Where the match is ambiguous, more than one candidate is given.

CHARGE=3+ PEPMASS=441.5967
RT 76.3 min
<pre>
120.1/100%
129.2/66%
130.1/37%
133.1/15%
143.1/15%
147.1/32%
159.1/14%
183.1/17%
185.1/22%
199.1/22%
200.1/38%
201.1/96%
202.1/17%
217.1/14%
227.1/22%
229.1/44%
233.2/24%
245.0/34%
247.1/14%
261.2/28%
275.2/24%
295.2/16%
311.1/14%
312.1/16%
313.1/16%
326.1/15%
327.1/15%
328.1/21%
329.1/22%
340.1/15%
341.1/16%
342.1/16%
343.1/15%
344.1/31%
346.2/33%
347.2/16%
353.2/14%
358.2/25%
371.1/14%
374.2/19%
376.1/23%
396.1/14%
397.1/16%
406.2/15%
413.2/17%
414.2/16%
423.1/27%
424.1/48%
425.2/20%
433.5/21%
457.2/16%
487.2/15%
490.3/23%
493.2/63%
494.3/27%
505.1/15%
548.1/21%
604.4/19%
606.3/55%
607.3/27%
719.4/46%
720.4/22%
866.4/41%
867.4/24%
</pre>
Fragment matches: 147.1 y1, 275.2 y2, 346.2 y3, 493.2 y4, 247.1 y4(2+), 606.3 y5, 719.4 y6, 866.4 y7, 490.3 y8(2+), 548.1 y9(2+), 229.1 b2, 344.1 b3, 457.2 b4, 328.1 y3-H2O, 329.1 y3-NH3, 326.1 b3-H2O, 201.1 a2, 120.1 immonium F, 494.3 y4 M+1, 607.3 y5 M+1, 720.4 y6 M+1, 867.4 y7 M+1
Leading candidate: VEDLFLLFAKK
ID confidence: confident, 99%
PTMs: none; Formula: C65H103N13O16; Calculated mass: 1321.7646 Da; Precursor mass error: +2.8 ppm; Intensity explained: 48%

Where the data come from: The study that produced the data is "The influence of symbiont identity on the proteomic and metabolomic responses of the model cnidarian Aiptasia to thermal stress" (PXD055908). The sample material stems from Exaiptasia diaphana. Proteolysis was carried out with trypsin. Instrument: Orbitrap Fusion Lumos, HCD. Expect fragment mass errors of up to 0.5 m/z.